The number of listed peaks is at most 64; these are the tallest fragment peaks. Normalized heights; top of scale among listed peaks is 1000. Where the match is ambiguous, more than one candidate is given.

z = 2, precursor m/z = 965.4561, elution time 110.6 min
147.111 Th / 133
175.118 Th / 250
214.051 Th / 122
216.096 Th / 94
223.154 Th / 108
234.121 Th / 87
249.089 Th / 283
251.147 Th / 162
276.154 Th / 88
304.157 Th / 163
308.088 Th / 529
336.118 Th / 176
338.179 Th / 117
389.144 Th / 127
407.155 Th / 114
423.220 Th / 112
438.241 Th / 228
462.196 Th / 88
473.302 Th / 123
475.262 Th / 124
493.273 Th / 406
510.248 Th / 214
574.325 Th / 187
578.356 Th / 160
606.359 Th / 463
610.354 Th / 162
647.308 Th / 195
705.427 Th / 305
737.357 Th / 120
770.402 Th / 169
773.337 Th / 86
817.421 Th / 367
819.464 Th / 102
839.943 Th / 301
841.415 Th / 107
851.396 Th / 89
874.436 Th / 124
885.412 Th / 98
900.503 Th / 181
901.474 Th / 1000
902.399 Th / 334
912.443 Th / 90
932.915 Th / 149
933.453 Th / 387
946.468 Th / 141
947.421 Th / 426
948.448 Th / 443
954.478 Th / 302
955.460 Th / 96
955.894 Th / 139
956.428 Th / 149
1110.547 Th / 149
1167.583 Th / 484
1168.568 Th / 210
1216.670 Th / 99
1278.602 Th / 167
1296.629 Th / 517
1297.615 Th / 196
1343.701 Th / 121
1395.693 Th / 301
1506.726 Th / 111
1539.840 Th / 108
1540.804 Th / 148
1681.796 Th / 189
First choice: TM[Oxidation]SAQVEGGVHGLHSFEK, 0.99
Mods: oxidation on M2 | Calculated monoisotopic mass: 1928.9051 Da | Mass error: -3.8 ppm | Bond coverage: 14 of 17 | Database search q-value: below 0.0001
Matched peaks: {"y1": 147.111, "b2": 249.089, "y2": 276.154, "b3": 336.118, "int(LHS)": 338.179, "b4-H2O": 389.144, "b4": 407.155, "y3": 423.220, "y4": 510.248, "y5": 647.308, "y7": 817.421, "y16²⁺": 841.415, "parent-CH4SO²⁺": 933.453, "y8": 954.478, "y10": 1110.547, "y11": 1167.583, "y12-H2O": 1278.602, "y12": 1296.629, "y13": 1395.693, "y14-NH3": 1506.726, "y16": 1681.796}

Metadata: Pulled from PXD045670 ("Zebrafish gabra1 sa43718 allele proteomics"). This sample is of Danio rerio origin. The sample: material: whole brain homogenate. The proteins had been digested by trypsin. Data were collected on Q Exactive.